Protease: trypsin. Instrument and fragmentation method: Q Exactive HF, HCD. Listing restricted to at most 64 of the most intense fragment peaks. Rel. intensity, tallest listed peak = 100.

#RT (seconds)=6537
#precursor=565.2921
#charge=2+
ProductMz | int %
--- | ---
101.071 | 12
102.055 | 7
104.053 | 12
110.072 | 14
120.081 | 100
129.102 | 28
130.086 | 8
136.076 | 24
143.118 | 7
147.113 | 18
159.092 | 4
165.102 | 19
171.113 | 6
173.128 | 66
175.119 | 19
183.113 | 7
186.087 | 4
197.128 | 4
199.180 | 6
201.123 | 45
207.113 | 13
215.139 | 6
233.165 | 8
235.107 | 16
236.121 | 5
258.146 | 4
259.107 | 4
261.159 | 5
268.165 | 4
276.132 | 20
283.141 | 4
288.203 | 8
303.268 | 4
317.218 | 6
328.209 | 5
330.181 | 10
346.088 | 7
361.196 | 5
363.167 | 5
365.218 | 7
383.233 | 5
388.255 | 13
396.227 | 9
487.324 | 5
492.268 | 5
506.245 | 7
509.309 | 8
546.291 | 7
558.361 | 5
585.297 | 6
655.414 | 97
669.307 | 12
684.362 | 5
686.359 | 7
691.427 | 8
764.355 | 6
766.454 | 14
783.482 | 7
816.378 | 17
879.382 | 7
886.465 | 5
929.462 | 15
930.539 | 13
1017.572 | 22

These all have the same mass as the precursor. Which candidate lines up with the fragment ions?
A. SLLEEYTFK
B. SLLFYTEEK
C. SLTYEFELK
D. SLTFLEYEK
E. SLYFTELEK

The peptide is SLLFYTEEK (B).

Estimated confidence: 99%
Assignments: 147.113 = y1 | 506.245 = y4 | 669.307 = y5 | 816.378 = y6 | 929.462 = y7 | 201.123 = b2 | 129.102 = y1-H2O | 130.086 = y1-NH3 | 258.146 = y2-H2O | 183.113 = b2-H2O | 173.128 = a2 | 102.055 = immonium E | 120.081 = immonium F | 136.076 = immonium Y
Likely co-fragmented peptide: ISFQPAVAGIK, 2+, precursor 565.83. Ions: 317.218 = y3 | 388.255 = y4 | 487.324 = y5 | 558.361 = y6 | 655.414 = y7 | 930.539 = y9 | 1017.572 = y10